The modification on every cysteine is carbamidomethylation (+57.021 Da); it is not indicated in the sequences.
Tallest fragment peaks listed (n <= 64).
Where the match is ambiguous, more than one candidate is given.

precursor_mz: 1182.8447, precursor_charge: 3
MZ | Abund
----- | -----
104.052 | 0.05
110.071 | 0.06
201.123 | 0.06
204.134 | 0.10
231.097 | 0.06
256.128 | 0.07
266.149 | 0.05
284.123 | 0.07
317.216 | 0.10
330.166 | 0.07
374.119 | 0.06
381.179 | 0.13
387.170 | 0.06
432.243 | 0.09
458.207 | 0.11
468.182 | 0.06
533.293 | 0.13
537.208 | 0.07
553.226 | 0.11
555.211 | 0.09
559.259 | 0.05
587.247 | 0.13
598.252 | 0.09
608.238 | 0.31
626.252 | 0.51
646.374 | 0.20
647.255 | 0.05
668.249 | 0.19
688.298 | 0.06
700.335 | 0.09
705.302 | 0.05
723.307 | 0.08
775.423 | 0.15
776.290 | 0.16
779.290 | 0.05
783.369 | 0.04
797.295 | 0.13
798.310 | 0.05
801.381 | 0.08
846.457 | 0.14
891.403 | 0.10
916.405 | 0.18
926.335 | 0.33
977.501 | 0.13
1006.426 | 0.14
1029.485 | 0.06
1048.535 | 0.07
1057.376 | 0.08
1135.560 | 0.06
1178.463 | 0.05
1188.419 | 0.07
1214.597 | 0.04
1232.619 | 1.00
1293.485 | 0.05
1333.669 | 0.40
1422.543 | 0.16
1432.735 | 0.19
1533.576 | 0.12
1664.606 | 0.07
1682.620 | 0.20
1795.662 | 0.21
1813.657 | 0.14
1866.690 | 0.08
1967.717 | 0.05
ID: GADHSSAPPADGDDEEMMATEVTPSAMAELTDLGK (secure, 99%)
Elemental formula: C144H228N38O60S3
Error: +0.1 ppm
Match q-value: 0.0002
Stretches of unproven order: G1-S5, P9-A10, G12-D13, A19-E21, G34-K35
Identified fragments: 204.13 = y2 | 317.22 = y3 | 432.24 = y4 | 533.29 = y5 | 646.37 = y6 | 775.42 = y7 | 846.46 = y8 | 977.50 = y9 | 1048.54 = y10 | 1135.56 = y11 | 1232.62 = y12 | 1333.67 = y13 | 1432.74 = y14 | 468.18 = b5 | 555.21 = b6 | 626.25 = b7 | 723.31 = b8 | 891.40 = b10 | 1006.43 = b11 | 1178.46 = b13 | 1293.49 = b14 | 647.26 = b14^2+ | 1422.54 = b15 | 776.29 = b16^2+ | 1682.62 = b17 | 1813.66 = b18 | 1214.60 = y12-18 | 537.21 = b6-18 | 608.24 = b7-18 | 705.30 = b8-18 | 1533.58 = b16-18 | 1664.61 = b17-18 | 1795.66 = b18-18 | 1866.69 = b19-18 | 1967.72 = b20-18 | 201.12 = int VT | 231.10 = int TE | 256.13 = int SAP | 266.15 = int APP | 284.12 = int PAD | 330.17 = int TEV | 374.12 = int DEE | 381.18 = int PPAD | 387.17 = int PSAM | 458.21 = int PSAMA | 553.23 = int PPADGD | 587.25 = int PSAMAE | 104.05 = imm. M | 110.07 = imm. H

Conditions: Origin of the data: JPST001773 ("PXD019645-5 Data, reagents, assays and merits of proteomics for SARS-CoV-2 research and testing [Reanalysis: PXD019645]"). The peptides come from proteins digested with trypsin. Mass spectrometer used: Orbitrap Fusion Lumos.